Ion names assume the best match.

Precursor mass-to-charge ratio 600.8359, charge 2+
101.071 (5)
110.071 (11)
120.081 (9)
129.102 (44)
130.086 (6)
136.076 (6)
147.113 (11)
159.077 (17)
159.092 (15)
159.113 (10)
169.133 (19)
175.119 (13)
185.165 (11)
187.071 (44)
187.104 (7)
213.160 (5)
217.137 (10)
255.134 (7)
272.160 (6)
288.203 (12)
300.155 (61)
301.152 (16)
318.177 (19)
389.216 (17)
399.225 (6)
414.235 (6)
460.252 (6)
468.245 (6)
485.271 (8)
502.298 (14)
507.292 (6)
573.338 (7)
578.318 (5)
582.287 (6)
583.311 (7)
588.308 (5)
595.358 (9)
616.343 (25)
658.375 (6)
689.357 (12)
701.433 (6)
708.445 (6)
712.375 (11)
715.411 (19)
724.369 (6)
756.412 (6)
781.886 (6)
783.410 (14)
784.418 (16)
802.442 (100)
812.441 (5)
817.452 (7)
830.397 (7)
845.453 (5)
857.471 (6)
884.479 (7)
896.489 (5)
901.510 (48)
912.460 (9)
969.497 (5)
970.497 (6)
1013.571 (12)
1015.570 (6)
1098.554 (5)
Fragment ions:
* 147.113 = y1 +K
* 318.177 = y3 +NG
* 389.216 = y4 +A
* 502.298 = y5 +L
* 616.343 = y6 +N
* 715.411 = y7 +V
* 802.442 = y8 +S
* 901.510 = y9 +V
* 187.071 = b2 +DA
* 300.155 = b3 +L
* 399.225 = b4 +V
* 129.102 = y1-H2O
* 130.086 = y1-NH3
* 301.152 = y3-NH3
* 485.271 = y5-NH3
* 884.479 = y9-NH3
* 468.245 = b5-H2O
* 159.077 = a2
* 272.160 = a3
* 185.165 = internal LV-CO
* 213.160 = internal LV
* 414.235 = internal SVNL
First choice: DALVSVNLANGK
P(correct): 99%
PTMs: none
Elemental formula: C51H89N15O18
Precursor error: +5.2 ppm
Bond coverage: 9 of 11
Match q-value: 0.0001
Protein match: Efflux transporter, RND family, MFP subunit (Amuc_2029, B2UP68)
Protein's organism: Akkermansia muciniphila
Measured neutral mass: 1199.657 Da
Order not fixed by the main ion series: D1-A2, N10-G11
Likely also present: LMESPVLKDGDSIPVKTAVEGGR/4 at m/z 600.32, with y1 175.119, y6 588.308, y7 689.357, y8 817.452, y10 1013.571

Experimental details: Sample species: Akkermansia muciniphila ATCC BAA-835. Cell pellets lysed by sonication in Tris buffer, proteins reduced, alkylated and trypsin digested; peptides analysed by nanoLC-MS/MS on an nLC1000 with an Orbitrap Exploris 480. Sample conditions: strain: MucT (ATCC BAA-835); material: cells; medium: basal medium; treatment: vehicle control; time: 12 h. Proteins were proteolysed with trypsin. Instrument: Orbitrap Exploris 480 (fragmentation by HCD).